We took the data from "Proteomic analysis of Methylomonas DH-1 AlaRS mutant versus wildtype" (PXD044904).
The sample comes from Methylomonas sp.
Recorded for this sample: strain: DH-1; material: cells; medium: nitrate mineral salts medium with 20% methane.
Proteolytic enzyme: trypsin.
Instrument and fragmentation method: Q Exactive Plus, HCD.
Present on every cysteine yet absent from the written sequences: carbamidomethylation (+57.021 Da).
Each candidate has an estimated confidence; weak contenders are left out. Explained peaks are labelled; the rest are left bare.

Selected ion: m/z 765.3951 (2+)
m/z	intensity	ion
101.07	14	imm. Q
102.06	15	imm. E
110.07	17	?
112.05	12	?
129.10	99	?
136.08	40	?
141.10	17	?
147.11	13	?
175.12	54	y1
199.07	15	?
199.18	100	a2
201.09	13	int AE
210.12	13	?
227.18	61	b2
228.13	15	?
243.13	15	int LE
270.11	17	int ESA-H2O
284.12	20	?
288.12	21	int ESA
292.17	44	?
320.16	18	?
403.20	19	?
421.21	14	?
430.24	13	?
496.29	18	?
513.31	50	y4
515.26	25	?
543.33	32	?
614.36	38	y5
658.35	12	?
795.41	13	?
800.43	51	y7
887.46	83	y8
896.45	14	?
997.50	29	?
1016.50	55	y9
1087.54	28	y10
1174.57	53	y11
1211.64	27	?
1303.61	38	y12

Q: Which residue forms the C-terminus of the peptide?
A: Arginine, symbol R.

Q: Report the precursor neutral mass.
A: Take the m/z, subtract 1.00728, multiply what remains by 2, and you get 1528.776 Da.

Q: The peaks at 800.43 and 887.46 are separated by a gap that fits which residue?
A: The distance between the peaks is 87.03, which fits the residue mass of serine (S), 87.03.

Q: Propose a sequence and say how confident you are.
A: LLESAESGETPLQR, high